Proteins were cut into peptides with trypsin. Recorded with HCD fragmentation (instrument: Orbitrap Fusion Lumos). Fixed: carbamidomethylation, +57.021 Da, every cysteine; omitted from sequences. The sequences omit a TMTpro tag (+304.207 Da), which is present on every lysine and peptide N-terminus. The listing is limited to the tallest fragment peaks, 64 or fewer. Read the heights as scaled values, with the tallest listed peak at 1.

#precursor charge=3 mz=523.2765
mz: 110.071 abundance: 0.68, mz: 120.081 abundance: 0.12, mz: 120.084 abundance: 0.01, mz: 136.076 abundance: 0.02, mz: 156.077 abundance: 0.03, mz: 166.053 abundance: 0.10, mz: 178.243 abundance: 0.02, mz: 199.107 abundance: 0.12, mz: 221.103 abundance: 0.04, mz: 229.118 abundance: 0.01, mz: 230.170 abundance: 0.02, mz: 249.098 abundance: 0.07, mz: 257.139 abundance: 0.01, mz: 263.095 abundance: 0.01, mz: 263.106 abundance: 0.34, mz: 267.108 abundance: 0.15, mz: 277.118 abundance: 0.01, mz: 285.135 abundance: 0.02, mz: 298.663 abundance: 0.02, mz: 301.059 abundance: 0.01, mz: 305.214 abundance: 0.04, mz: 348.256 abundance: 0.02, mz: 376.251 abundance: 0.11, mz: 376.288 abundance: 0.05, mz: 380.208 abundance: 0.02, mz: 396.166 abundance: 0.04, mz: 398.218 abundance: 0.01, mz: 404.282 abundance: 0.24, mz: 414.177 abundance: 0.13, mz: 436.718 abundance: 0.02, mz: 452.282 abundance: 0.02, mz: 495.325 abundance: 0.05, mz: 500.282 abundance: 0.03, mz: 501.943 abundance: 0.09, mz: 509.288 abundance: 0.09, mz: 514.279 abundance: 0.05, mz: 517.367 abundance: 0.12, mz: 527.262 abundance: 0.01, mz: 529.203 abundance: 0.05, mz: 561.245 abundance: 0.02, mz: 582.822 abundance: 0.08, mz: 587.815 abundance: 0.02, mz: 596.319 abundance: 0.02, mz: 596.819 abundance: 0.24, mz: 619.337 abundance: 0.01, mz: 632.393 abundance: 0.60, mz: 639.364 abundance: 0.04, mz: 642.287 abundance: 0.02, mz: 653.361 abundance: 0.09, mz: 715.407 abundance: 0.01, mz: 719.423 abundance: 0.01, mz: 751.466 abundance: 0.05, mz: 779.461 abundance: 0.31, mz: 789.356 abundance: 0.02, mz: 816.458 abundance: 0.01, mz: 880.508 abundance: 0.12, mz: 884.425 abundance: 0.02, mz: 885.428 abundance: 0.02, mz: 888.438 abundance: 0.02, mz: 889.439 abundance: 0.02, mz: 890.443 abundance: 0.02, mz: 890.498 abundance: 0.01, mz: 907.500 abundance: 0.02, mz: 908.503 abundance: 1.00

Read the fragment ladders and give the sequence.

The precursor appears at m/z 523.2765 with charge 3+; its neutral mass is 1566.808 Da.

Start at 19.018 (water plus a proton) and follow the y series from the C-terminus:
y1 166.053: +147.035 = M(+15.99)
y2 263.106: +97.053 = P
y? 789.356: +526.250 = unidentified residues
Last y ion to MH+: 778.46 = unidentified residues

b series, read from the N-terminus, starting from a proton (1.007):
b1 404.282: +403.275 = V with the terminal +304.21
b2 517.367: +113.085 = L/I
b3 632.393: +115.026 = D
b4 779.461: +147.068 = F
b5 908.503: +129.042 = E

Given the precursor mass, the b ion at 908.503 and the y ion at 263.106 break bonds that are 397.21 apart: unidentified residues

Together the steps give VLDFE[397.21]PM[Oxidation], with each open stretch written as its mass. Each L may be isoleucine.

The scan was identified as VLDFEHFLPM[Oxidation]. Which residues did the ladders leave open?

397.21 = HFL (calculated 397.211)
The peptide's calculated mass is 1566.808 Da.

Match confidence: 99%
Peak labels: 166.053 y1 +M[Oxidation] | 263.106 y2 +P | 789.356 y6 | 404.282 b1 +V | 517.367 b2 +L | 632.393 b3 +D | 779.461 b4 +F | 908.503 b5 +E | 596.819 b7^2+ +HF | 653.361 b8^2+ +L | 199.107 y2-CH4SO | 596.319 y5-CH4SO | 890.498 b5-H2O | 514.279 b6-H2O^2+ | 587.815 b7-H2O^2+ | 376.288 a1 | 751.466 a4 | 880.508 a5 | 501.943 parent-CH4SO^3+ | 229.118 int. LD | 249.098 int. EH-H2O | 257.139 int. HF-CO | 267.108 int. EH | 277.118 int. FE | 285.135 int. HF | 396.166 int. FEH-H2O | 398.218 int. HFL | 414.177 int. FEH | 527.262 int. EHFL | 529.203 int. DFEH | 561.245 int. FEHF | 110.071 H immonium | 120.081 F immonium | 305.214 tag ion